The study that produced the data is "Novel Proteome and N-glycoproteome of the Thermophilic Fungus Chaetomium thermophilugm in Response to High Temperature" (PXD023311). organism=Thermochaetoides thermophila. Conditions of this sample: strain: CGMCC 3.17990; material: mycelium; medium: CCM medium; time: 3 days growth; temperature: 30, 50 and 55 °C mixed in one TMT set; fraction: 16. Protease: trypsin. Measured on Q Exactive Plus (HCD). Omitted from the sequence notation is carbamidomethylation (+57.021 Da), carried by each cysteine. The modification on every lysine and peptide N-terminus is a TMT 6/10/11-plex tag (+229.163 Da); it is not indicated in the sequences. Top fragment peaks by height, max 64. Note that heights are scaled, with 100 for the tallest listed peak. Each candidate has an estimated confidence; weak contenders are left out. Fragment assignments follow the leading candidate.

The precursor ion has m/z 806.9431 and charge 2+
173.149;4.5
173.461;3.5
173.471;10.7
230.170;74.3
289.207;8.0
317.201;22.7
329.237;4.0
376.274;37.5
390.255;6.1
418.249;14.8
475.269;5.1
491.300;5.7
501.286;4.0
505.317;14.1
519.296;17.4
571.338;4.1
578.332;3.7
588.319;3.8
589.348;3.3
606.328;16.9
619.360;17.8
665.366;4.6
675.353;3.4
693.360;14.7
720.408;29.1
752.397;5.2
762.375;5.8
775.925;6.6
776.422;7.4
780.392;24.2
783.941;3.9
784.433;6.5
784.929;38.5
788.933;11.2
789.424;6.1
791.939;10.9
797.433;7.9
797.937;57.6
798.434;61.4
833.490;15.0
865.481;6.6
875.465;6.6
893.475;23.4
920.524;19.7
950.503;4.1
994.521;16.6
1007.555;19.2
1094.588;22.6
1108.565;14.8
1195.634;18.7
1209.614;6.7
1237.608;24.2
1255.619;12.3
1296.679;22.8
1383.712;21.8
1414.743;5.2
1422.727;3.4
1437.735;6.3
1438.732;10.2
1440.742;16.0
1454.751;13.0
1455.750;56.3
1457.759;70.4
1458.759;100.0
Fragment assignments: 376.27 y1 | 505.32 y2 | 619.36 y3 | 720.41 y4 | 833.49 y5 | 920.52 y6 | 1007.56 y7 | 1094.59 y8 | 1195.63 y9 | 1296.68 y10 | 317.20 b1 | 418.25 b2 | 519.30 b3 | 606.33 b4 | 693.36 b5 | 780.39 b6 | 893.48 b7 | 994.52 b8 | 1108.57 b9 | 1237.61 b10 | 501.29 b3-H2O | 588.32 b4-H2O | 675.35 b5-H2O | 762.38 b6-H2O | 875.47 b7-H2O | 289.21 a1 | 390.26 a2 | 491.30 a3 | 578.33 a4 | 665.37 a5 | 752.40 a6 | 865.48 a7 | 1209.61 a10 | 797.94 prec-H2O²⁺ | 798.43 prec-NH3²⁺ | 230.17 intact tag
Call: STTSSSLTNEK 99%
Elemental formula: C61[13C]8H119N15[15N]2O26 | Matched intensity: 60% | Bonds covered: 10 of 10 | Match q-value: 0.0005 | From protein: Ras-like protein (CTHT_0051640, G0SDF9) | Species: Chaetomium thermophilum | Measured neutral mass: 1611.872 Da